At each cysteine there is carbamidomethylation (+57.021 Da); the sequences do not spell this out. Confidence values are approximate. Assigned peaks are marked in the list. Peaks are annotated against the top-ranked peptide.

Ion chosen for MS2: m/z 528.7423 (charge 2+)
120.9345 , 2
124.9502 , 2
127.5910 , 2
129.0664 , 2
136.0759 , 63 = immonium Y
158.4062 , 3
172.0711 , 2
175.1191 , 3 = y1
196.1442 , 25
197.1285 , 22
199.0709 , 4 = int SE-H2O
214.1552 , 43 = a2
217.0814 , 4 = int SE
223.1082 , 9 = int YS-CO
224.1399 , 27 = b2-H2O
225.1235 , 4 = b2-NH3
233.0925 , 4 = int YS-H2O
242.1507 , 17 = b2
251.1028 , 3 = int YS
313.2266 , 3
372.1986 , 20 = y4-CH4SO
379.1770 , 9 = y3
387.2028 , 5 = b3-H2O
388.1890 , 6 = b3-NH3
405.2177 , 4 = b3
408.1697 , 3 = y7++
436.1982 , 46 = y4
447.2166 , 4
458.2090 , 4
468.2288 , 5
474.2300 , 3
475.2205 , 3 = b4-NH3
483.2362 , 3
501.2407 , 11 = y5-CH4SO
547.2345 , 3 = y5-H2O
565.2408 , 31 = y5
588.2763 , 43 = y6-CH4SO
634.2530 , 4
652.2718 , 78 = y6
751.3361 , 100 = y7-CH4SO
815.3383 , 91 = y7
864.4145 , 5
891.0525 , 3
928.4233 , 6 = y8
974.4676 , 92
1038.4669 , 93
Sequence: QLYSEGGM[Oxidation]R
Posterior probability: 0.99
Not ruled out: none close
Mods: oxidation on M8
Matched intensity: 70%
Bonds covered: 7 of 8
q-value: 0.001
Protein match: Congested-like trachea protein (LOC113497194, A0A7E5VVQ7)
Organism: Trichoplusia ni
Order taken from the database: G7-M8

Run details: Organisms in this study: Spodoptera frugiperda and Trichoplusia ni. The sample: strain: High Five; material: cells; extract: tryptic peptides, high pH reversed-phase prefractionated; method: MaxQuant Andromeda peak list, HCD FTMS. Proteolysis was carried out with trypsin. Where isotope peaks gave a fragment's charge, it was converted to its singly charged m/z.